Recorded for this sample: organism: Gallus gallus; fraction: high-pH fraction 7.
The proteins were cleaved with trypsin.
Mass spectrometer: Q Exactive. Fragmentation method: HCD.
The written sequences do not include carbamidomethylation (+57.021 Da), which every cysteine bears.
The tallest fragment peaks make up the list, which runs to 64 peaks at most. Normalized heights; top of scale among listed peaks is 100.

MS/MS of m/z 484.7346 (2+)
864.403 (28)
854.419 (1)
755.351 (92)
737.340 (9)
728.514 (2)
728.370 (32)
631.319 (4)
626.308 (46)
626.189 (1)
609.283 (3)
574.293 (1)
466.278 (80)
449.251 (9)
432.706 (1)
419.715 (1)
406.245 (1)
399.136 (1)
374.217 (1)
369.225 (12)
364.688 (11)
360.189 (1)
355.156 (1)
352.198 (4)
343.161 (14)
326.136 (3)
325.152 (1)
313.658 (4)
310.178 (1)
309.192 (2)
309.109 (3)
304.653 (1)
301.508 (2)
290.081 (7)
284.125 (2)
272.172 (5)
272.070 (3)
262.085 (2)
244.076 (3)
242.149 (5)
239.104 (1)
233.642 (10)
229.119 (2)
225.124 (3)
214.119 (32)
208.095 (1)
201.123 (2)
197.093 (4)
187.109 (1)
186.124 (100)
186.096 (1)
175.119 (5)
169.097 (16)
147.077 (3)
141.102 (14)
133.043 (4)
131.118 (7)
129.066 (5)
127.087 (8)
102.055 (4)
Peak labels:
175.119	y1 +R
272.172	y2 +P
369.225	y3 +P
466.278	y4 +P
233.642	y4^2
626.308	y5 +C
313.658	y5^2
755.351	y6 +E
854.419	y7 +V
214.119	b2 +NV
343.161	b3 +E
352.198	y3-NH3
449.251	y4-NH3
609.283	y5-NH3
737.340	y6-H2O
197.093	b2-NH3
325.152	b3-H2O
326.136	b3-NH3
186.124	a2
201.123	int VE-CO
229.119	int VE
262.085	int EC-CO
272.070	int EC-H2O
290.081	int EC
102.055	Imm-E
133.043	Imm-C(cam)
Peptide: NVECPPPR
Probability correct: 0.99
Other contenders: none
Molecular formula: C40H65N13O13S | Precursor mass error: +0.1 ppm | Share of listed intensity explained: 73% | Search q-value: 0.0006